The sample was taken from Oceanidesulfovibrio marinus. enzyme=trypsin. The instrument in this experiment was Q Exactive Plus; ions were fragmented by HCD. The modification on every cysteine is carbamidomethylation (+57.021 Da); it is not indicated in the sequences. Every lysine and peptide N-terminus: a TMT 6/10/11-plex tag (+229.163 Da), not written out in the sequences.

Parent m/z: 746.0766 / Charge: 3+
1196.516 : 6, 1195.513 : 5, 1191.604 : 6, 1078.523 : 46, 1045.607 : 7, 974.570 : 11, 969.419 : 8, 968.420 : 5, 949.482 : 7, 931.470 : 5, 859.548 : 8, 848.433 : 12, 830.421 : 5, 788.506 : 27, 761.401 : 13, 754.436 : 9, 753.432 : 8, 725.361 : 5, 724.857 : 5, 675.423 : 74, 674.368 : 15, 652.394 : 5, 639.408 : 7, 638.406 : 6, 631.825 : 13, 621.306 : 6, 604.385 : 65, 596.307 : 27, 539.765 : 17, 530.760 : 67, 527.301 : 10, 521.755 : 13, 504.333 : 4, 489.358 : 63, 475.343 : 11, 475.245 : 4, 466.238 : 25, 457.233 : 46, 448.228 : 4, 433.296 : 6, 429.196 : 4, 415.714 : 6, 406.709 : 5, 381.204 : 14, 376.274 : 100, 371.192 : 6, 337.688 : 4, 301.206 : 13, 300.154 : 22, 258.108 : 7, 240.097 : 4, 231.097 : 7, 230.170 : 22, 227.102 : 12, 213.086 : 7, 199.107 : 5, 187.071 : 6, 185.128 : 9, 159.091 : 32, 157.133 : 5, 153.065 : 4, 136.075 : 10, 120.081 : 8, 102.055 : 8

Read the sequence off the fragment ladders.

Neutral precursor mass: 2235.208 Da, from m/z 746.0766 at charge 3+.

y-ion series, C-terminus onward, starting at 19.018 (water plus a proton):
y1 376.274: +357.256 = K(+229.16)
y2 489.358: +113.084 = L/I
y3 604.385: +115.027 = D
y4 675.423: +71.038 = A
y5 788.506: +113.083 = L/I
y6 859.548: +71.042 = A
y7 974.570: +115.022 = D
y8 1045.607: +71.037 = A
Beyond the last y ion, up to the whole peptide (MH+): 1190.61 = an open gap

Series: b; read from: N-terminus; start: a proton (1.007):
b1 301.206: +300.199 = A with the terminal +229.16
b3 527.301: +226.095 = a gap that fits E + P (order open)
b4 674.368: +147.067 = F
b5 761.401: +87.033 = S
b6 848.433: +87.032 = S
b7 949.482: +101.049 = T
b8 1078.523: +129.041 = E
b9 1191.604: +113.081 = L/I

Together the steps give A[226.095 Da]FSSTELADALADLK, with each open stretch written as its mass. I and L are not distinguished.

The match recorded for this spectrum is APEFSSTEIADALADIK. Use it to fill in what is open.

226.095: PE, 226.095 by calculation
The whole peptide comes to 2235.204 Da, against 2235.208 measured.

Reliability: secure
Peak annotations: imm E = 102.055, imm F = 120.081, IA-CO internal = 157.133, IA internal = 185.128, AD internal = 187.071, PE-CO internal = 199.107, TE-H2O internal = 213.086, PE internal = 227.102, whole tag = 230.170, TE internal = 231.097, ADA internal = 258.108, IAD internal = 300.154, b1 = 301.206, IADA internal = 371.192, y1 = 376.274, EIAD internal = 429.196, y2 = 489.358, b3 = 527.301, y3 = 604.385, b4 = 674.368, y4 = 675.423, b5 = 761.401, y5 = 788.506, b6-H2O = 830.421, b6 = 848.433, y6 = 859.548, b7-H2O = 931.470, b7 = 949.482, y7 = 974.570, y8 = 1045.607, b8 = 1078.523, b9 = 1191.604